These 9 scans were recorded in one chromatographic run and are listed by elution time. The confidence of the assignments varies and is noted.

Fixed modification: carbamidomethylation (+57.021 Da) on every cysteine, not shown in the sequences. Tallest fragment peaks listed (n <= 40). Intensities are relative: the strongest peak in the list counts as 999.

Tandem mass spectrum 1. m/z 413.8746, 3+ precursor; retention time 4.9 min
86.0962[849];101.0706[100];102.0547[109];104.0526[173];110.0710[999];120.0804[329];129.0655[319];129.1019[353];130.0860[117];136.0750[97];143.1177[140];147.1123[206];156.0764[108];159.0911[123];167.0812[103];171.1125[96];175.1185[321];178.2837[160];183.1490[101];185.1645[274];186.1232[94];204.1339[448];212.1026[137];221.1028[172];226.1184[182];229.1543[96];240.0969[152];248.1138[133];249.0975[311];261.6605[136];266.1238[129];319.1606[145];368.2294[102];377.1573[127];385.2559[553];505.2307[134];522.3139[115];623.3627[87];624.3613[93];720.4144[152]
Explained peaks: {"y1 +K": 147.1123, "y2 +G": 204.1339, "y3 +D": 319.1606, "y4 +W": 505.2307, "y1-H2O": 129.1019, "y1-NH3": 130.0860, "y2-H2O": 186.1232, "a2": 185.1645, "imm. L/I": 86.0962, "imm. Q": 101.0706, "imm. E": 102.0547, "imm. H": 110.0710, "imm. W": 159.0911}
What it could be:
* LVQHQEWDGK (90%)
Modifications: none | Cleavages seen: 4 of 9

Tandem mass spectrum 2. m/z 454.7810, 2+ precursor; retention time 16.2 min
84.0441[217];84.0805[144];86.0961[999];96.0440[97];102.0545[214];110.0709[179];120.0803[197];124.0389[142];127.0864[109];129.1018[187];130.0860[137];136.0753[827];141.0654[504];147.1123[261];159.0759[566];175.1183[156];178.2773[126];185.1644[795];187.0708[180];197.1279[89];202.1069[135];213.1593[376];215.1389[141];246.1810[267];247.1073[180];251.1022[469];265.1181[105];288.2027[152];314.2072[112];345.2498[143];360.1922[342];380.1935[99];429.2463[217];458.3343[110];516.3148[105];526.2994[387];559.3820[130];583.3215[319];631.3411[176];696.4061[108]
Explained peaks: {"y1 +K": 147.1123, "y5": 429.2463, "y6 +P": 526.2994, "y7 +G": 583.3215, "y8 +L": 696.4061, "b2 +VL": 213.1593, "y1-H2O": 129.1018, "y1-NH3": 130.0860, "a2": 185.1644, "internal PPGAG": 380.1935, "imm. K-NH3": 84.0805, "imm. L/I": 86.0961}
What it could be:
* VLLGPPGAGK (99%)
Modifications: none | Cleavages seen: 5 of 9 | Species: Homo sapiens

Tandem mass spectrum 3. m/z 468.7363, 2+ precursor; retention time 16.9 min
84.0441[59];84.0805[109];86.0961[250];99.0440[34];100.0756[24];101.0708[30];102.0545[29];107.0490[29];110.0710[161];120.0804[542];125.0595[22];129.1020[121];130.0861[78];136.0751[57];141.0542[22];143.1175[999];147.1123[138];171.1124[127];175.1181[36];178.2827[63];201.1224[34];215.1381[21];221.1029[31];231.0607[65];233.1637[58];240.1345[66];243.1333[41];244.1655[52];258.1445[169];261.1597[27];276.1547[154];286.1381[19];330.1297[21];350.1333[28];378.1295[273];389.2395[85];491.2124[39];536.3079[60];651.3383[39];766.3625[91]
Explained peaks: {"y1 +K": 147.1123, "y2 +E": 276.1547, "y3 +I": 389.2395, "y4 +F": 536.3079, "y5 +D": 651.3383, "y6 +D": 766.3625, "b2 +AV": 171.1124, "b3 +D": 286.1381, "y1-H2O": 129.1020, "y1-NH3": 130.0861, "a2": 143.1175, "a3": 258.1445, "internal IE-CO": 215.1381, "internal DD": 231.0607, "internal FI-CO": 233.1637, "internal IE": 243.1333, "internal FI": 261.1597, "internal VDD": 330.1297, "internal DDF": 378.1295, "internal DDFI": 491.2124, "imm. E-H2O": 84.0441, "imm. K-NH3": 84.0805, "imm. L/I": 86.0961, "imm. E": 102.0545, "imm. F": 120.0804}
What it could be:
* AVDDFIEK (99%)
Modifications: none | Cleavages seen: 6 of 7 | Species: Homo sapiens

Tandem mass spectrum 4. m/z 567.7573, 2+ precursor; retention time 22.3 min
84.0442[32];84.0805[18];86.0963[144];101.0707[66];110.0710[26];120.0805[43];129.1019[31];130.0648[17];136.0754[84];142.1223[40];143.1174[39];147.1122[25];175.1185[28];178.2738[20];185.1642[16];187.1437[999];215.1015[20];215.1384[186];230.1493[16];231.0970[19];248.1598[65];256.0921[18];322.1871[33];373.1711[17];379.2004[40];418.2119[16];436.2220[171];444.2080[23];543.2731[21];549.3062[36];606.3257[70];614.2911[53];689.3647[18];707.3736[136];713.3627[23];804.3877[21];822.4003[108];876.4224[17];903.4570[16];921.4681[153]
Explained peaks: {"y1 +R": 175.1185, "y2 +F": 322.1871, "y4 +YE": 614.2911, "y5 +V": 713.3627, "y6 +Y": 876.4224, "a2": 231.0970, "imm. E-H2O": 84.0442, "imm. F": 120.0805, "imm. Y": 136.0754}
What it could be:
* EEYVYEFR (85%)
Modifications: none | Cleavages seen: 5 of 7 | Species: Homo sapiens

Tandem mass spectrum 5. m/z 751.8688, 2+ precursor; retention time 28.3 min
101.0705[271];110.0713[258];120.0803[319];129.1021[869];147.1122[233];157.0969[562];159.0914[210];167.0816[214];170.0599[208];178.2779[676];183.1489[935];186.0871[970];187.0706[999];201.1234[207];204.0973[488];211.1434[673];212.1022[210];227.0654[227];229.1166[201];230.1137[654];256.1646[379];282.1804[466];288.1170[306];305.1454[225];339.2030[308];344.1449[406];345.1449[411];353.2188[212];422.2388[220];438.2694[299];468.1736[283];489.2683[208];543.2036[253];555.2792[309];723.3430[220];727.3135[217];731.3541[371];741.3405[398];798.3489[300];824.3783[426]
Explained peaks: {"y2 +QG": 204.0973, "y3 +T": 305.1454, "b2 +GV": 157.0969, "b3 +V": 256.1646, "b4 +P": 353.2188, "y2-H2O": 186.0871, "y2-NH3": 187.0706, "y3-NH3": 288.1170, "a2": 129.1021, "internal AGT-H2O": 212.1022, "internal AGT": 230.1137, "internal PLA": 282.1804, "internal PLAG": 339.2030, "internal PLAGTD": 555.2792, "imm. Q": 101.0705}
What it could be:
* GVVPLAGTDGETTTQG (90%)
Modifications: none | Cleavages seen: 5 of 15 | Species: Homo sapiens

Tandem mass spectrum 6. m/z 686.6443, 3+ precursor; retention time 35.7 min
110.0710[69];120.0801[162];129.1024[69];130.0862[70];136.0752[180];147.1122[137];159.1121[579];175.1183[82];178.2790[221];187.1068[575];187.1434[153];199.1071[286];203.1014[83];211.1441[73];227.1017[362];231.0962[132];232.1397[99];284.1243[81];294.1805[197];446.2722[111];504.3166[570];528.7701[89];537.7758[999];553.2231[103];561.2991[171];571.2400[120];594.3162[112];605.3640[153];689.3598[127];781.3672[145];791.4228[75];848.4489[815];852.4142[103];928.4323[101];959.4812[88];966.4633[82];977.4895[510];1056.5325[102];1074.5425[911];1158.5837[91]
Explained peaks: {"y1 +R": 175.1183, "y2 +G": 232.1397, "y4 +TI": 446.2722, "y5 +D": 561.2991, "y6 +Q": 689.3598, "y7 +Y": 852.4142, "y8 +N": 966.4633, "imm. F": 120.0801, "imm. Y": 136.0752}
What it could be:
* MEENFAVEAANYQDTIGR (90%)
Modifications: none | Cleavages seen: 7 of 17 | Species: Homo sapiens

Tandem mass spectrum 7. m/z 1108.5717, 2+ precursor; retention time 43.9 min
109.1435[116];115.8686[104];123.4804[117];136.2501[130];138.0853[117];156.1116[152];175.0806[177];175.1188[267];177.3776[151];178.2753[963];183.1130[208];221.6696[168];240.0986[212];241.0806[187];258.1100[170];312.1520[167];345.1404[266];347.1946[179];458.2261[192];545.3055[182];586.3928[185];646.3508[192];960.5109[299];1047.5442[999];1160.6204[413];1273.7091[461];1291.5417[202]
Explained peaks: {"y1 +R": 175.1188, "y4 +QEL": 545.3055, "y5 +T": 646.3508, "y8 +SQV": 960.5109, "y9 +S": 1047.5442, "y10 +L": 1160.6204, "y11 +L": 1273.7091, "b4": 458.2261, "b2-H2O": 183.1130, "b3-H2O": 312.1520, "internal EQ-H2O": 240.0986, "internal EQ": 258.1100, "internal SEQ": 345.1404}
What it could be:
* LSEQVQEELLSSQVTQELR (90%)
Modifications: none | Cleavages seen: 8 of 18 | Species: Homo sapiens

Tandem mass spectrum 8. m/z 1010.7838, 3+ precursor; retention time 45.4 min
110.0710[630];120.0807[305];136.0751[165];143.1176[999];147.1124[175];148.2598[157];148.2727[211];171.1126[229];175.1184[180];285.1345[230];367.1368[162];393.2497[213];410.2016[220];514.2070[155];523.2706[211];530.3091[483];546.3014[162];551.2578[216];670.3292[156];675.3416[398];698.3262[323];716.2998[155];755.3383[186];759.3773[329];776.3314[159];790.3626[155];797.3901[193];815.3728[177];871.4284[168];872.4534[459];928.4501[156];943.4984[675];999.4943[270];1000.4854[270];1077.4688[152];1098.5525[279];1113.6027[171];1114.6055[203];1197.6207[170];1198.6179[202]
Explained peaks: {"y1 +R": 175.1184, "y5": 546.3014, "y6 +E": 675.3416, "y7 +D": 790.3626, "y10 +SAE": 1077.4688, "imm. Y": 136.0751}
What it could be:
* VLDNYLTSPLPEEVDETSAEDEGVSQR with a potassium ion in place of a proton (+37.956 Da); the site is not settled (40%)

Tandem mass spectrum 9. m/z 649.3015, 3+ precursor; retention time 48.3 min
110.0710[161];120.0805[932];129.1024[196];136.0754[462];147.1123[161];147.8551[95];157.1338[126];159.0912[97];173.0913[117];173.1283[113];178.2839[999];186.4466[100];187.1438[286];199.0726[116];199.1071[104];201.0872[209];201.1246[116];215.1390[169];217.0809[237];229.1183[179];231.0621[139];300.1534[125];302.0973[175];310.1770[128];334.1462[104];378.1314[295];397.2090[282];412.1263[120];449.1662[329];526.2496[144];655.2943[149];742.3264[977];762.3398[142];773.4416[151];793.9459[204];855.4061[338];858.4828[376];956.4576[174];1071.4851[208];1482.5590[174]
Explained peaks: {"y1 +K": 147.1123, "y2 +Y": 310.1770, "y3 +S": 397.2090, "y3^2": 199.1071, "y4 +E": 526.2496, "y5 +E": 655.2943, "y6 +S": 742.3264, "y7 +L": 855.4061, "y8 +T": 956.4576, "y9 +D": 1071.4851, "b3 +FDD": 378.1314, "b4 +A": 449.1662, "b7 +IAE": 762.3398, "y1-H2O": 129.1024, "internal AE-CO": 173.0913, "internal LS-CO": 173.1283, "internal TL-CO": 187.1438, "internal DT-H2O": 199.0726, "internal AE": 201.0872, "internal LS": 201.1246, "internal TL": 215.1390, "internal DT": 217.0809, "internal LD": 229.1183, "internal DD": 231.0621, "internal DAI": 300.1534, "internal DDA": 302.0973, "imm. F": 120.0805, "imm. Y": 136.0754}
What it could be:
* FDDAIAELDTLSEESYK (99%)
Modifications: none | Cleavages seen: 12 of 16 | Species: Homo sapiens

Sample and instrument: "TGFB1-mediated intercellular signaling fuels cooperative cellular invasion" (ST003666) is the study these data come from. Species: Homo sapiens. Sample conditions: material: conditioned medium; strain: follower subpopulation. Protein digestion was performed with trypsin. Instrument: Thermo Orbitrap Fusion Lumos Tribrid, HCD.